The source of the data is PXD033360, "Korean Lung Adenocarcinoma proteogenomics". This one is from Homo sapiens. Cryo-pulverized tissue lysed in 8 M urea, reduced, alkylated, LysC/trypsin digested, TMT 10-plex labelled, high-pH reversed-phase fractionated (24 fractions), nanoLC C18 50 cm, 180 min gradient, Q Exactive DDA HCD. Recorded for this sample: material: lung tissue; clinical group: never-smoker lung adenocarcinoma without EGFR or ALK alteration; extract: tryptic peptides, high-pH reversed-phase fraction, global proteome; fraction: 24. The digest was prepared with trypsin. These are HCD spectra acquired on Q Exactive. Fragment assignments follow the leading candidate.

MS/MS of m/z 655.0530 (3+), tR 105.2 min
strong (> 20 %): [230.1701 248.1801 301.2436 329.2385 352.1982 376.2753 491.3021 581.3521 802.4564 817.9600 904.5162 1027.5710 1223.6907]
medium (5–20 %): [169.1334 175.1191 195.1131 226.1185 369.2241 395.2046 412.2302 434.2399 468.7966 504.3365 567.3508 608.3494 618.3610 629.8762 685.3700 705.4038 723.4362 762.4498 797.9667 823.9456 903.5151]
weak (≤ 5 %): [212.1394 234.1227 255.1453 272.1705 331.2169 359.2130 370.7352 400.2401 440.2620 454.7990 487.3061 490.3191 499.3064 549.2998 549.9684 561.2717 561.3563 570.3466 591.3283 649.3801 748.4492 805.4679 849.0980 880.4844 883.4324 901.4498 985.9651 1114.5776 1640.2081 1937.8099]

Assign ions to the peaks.
y1 +R 175.12 | y2 +P 272.17 | y3 +P 369.22 | y4 +A 440.26 | y6 +PA 608.35 | y7 +P 705.40 | y8 +P 802.46 | y10 +PQ 1027.57 | y12 +PV 1223.69 | y16(2+) 817.96 | b1 +[TMT6plex]-V 329.24 | b5(2+) 370.74 | b7(2+) +PV 468.80 | b9(2+) +PQ 581.35 | b10(2+) +P 629.88 | b13(2+) +PPA 762.45 | b14(2+) +A 797.97 | y2-NH3 255.15 | y3-NH3 352.20 | y6-NH3 591.33 | b5-NH3 723.44 | a1 301.24 | precursor-NH3(3+) 649.38 | internal-PP 195.11 | internal-PQ 226.12 | internal-PSAR 412.23 | internal-PPPAA 434.24 | whole tag 230.17

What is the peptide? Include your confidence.
[TMT6plex]-VPSARPVPQPPPAAPPR (confidence 0.99)